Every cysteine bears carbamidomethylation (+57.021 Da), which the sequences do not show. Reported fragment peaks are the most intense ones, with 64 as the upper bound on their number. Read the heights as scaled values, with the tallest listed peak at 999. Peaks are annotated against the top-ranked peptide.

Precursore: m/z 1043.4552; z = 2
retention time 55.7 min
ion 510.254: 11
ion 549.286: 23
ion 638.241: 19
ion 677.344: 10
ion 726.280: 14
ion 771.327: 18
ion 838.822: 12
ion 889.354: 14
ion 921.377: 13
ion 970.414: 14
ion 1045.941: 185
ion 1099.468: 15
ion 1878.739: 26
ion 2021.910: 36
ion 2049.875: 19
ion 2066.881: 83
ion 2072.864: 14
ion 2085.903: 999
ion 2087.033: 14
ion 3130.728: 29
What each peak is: 549.286 [y(5)]; 677.344 [y(6) +Q]; 638.241 [b(7)]; 970.414 [b(18)(2+)]
Proposed peptide: FGSSGSDSSFRM(+15.99)FQSSVEK (0.60)

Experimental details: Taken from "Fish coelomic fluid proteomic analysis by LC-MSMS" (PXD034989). Digestion: trypsin. Recorded on timsTOF Pro.